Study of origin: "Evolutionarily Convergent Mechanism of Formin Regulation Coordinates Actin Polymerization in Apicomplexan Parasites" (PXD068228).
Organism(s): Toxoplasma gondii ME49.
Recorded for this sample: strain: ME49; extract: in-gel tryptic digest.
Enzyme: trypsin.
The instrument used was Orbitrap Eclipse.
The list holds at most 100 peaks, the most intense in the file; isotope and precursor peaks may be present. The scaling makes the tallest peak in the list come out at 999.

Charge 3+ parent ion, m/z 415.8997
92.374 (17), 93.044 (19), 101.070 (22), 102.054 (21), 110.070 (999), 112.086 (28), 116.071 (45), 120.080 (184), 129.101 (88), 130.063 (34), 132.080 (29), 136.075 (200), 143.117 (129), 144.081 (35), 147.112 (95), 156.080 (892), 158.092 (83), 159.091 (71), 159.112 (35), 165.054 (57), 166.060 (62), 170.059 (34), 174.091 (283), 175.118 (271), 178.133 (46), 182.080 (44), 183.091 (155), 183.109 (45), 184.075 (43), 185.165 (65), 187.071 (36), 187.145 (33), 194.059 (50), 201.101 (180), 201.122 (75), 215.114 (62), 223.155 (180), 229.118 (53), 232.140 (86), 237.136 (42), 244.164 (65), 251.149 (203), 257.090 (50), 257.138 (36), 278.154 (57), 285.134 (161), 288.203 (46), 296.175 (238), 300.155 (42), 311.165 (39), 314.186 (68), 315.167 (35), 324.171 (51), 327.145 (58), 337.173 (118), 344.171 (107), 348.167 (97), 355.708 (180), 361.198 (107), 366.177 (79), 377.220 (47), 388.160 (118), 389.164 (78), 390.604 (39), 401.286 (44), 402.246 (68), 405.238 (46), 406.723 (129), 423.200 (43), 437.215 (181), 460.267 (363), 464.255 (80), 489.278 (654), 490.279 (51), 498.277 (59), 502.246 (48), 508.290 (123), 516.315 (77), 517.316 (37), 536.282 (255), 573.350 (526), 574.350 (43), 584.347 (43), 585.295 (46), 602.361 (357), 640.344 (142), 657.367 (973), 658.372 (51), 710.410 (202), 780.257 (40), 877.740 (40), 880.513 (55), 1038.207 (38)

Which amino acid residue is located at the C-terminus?
R, that is, arginine.

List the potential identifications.
HLDAVHLVWR, near certain, 99%

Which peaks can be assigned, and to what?
H immonium (110.070), y4 (573.350), y3 (460.267), y1 (175.118), b5 (536.282), b2 (251.149), y5 (710.410), b4 (437.215), a2 (223.155), y5^2 (355.708), a5 (508.290), b6^2 (337.173), y2 (361.198), y2-NH3 (344.171), b3-H2O (348.167), y1-NH3 (158.092), b3 (366.177), int(LD-CO) (201.122), W immonium (159.091), y8^2 (498.277), y7 (880.513), int(LD) (229.118), y6^2 (405.238), y4+i (574.350), int(DAVH) (423.200), int(VH) (237.136), int(LDA) (300.155), int(DA) (187.071), R-NH3 immonium (112.086)

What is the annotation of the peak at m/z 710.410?
The identity of the m/z 710.410 peak is y5: the last 5 residues (HLVWR), charge 1+.